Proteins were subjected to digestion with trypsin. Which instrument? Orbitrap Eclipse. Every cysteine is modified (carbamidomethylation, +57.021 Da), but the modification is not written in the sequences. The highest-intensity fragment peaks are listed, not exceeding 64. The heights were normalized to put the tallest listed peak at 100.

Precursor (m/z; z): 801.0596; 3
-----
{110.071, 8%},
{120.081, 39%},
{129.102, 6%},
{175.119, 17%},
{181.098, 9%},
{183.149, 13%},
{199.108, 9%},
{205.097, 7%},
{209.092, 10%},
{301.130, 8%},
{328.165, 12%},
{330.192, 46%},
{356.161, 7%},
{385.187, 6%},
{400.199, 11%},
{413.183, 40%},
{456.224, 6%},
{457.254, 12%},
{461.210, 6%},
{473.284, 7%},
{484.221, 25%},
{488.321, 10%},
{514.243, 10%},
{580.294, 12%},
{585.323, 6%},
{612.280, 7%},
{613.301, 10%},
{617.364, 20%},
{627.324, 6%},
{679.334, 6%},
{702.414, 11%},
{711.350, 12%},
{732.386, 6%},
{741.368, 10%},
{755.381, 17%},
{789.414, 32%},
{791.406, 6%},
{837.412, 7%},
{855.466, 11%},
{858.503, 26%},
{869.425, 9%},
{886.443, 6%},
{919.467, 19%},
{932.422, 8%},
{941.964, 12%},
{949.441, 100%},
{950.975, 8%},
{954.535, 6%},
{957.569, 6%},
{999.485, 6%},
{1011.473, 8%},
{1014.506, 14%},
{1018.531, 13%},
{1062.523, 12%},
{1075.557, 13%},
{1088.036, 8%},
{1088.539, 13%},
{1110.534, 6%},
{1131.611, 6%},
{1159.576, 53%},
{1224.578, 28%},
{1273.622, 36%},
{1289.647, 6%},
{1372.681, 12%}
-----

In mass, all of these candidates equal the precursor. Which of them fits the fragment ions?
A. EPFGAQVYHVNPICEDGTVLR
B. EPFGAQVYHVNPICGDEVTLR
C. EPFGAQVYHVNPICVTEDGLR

Pick B, EPFGAQVYHVNPICGDEVTLR. The number of matched b and y ions is 13 for A, 15 for B and 12 for C.

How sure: very strong, 99%
Peak labels: [(110.071, "imm. H"), (120.081, "imm. F"), (175.119, "y1"), (199.108, "a2"), (205.097, "internal-FG"), (209.092, "b2-18"), (301.130, "internal-YH"), (356.161, "b3-18"), (400.199, "internal-VYH"), (413.183, "b4-18"), (484.221, "b5-18"), (488.321, "y4"), (514.243, "internal-YHVN"), (580.294, "y10(2+)"), (612.280, "b6-18"), (617.364, "y5"), (711.350, "b7-18"), (732.386, "y6"), (755.381, "y13(2+)"), (789.414, "y7"), (886.443, "y15(2+)"), (932.422, "y8-17"), (941.964, "y16-17(2+)"), (949.441, "y8"), (1011.473, "b9-18"), (1014.506, "y18(2+)"), (1062.523, "y9"), (1088.036, "y19(2+)"), (1088.539, "y19(2+) 13C"), (1110.534, "b10-18"), (1159.576, "y10"), (1224.578, "b11-18"), (1273.622, "y11"), (1372.681, "y12")]